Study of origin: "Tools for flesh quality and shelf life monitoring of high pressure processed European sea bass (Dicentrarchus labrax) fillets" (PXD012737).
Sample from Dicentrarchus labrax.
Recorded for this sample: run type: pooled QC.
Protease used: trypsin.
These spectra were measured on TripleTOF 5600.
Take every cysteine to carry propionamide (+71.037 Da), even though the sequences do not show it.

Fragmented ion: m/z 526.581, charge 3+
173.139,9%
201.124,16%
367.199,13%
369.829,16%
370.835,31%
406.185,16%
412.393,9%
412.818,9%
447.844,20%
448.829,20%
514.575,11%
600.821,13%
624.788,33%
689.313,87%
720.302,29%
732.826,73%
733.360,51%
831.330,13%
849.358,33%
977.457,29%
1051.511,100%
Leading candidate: LSEDGVKEAQDCGR (very high)
Explained intensity: 52%; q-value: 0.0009; Protein match: Phosphoglycerate mutase (bpgm, A0A8C4IKB8); Residues: 30-43; Taxon: Dicentrarchus labrax; Residues the ladder does not order: D4-V6, A9-D11, C12-R14
Marked peaks: 201.12 [b2], 406.19 [y3], 624.79 [y11(2+)], 689.31 [y12(2+)], 720.30 [y6], 732.83 [y13(2+)], 831.33 [y7-18], 849.36 [y7], 977.46 [y8]